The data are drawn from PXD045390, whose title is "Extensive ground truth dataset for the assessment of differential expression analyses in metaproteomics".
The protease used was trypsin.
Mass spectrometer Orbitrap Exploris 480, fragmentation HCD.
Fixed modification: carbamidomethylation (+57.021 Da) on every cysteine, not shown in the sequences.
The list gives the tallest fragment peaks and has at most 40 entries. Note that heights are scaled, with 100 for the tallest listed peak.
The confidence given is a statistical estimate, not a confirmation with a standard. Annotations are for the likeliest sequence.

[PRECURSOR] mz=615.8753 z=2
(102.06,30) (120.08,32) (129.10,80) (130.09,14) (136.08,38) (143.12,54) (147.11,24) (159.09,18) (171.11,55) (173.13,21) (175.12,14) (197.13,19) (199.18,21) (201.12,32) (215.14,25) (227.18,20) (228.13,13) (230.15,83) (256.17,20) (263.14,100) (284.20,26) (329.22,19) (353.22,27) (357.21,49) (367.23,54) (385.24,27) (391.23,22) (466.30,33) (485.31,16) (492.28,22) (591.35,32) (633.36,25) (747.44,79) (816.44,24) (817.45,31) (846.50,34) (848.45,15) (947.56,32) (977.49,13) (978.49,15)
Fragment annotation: 263.14 -> y2; 230.15 -> TK internal; 747.44 -> y7; 171.11 -> b2; 143.12 -> a2; 367.23 -> b4-H2O; 357.21 -> TVGV internal; 846.50 -> y8; 466.30 -> b5-H2O; 591.35 -> y5; 120.08 -> immonium F; 201.12 -> TV internal; 947.56 -> y9; 385.24 -> b4; 284.20 -> b3; 215.14 -> LT internal; 492.28 -> y4; 391.23 -> y3; 199.18 -> IL-CO internal; 173.13 -> TV-CO internal; 227.18 -> IL internal; 256.17 -> VGV internal; 329.22 -> VTK internal; 197.13 -> LT-H2O internal
Putative peptide: GILTVGVVTKPF - 0.99
Modified residues: none; Precursor error: -1.9 ppm; Backbone bonds with an ion: 8 of 11; Peptide ends: one end was not made by the enzyme